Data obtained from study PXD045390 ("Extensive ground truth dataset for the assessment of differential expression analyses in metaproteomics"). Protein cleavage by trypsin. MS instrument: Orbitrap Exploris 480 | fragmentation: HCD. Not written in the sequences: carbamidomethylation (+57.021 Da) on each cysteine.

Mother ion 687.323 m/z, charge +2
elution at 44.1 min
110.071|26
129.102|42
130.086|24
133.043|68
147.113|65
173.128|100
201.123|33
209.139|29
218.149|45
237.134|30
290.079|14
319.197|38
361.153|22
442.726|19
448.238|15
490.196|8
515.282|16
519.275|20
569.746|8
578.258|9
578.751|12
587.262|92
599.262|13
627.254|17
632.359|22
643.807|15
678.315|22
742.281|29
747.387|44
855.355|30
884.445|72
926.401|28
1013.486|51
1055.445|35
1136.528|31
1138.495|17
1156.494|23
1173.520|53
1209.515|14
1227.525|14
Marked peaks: y1 +K at 147.11; y2 +A at 218.15; y3 +T at 319.20; y4 +E at 448.24; y5 +A at 519.28; y6 +L at 632.36; y7 +D at 747.39; y8 +H at 884.45; y8 2+ at 442.73; y9 +E at 1013.49; y10 +C at 1173.52; y10 2+ at 587.26; y11 2+ +L at 643.81; b2 +SL at 201.12; b3 +C at 361.15; b4 +E at 490.20; b5 +H at 627.25; b6 +D at 742.28; b8 +LA at 926.40; b9 +E at 1055.45; b10 +T at 1156.49; b10 2+ at 578.75; b11 +A at 1227.53; y1-H2O at 129.10; y1-NH3 at 130.09; y10-H2O 2+ at 578.26; b10-H2O 2+ at 569.75; b11-H2O at 1209.52; a2 at 173.13; a5 at 599.26; p-H2O 2+ at 678.32; int. CE at 290.08; H immonium at 110.07; C(cam) immonium at 133.04
Candidates:
- SLCEHDLAETAK, 0.99
Modified residues: only the fixed ones
Chemical formula: C56H92N16O22S
Cleavages seen: 11 of 11
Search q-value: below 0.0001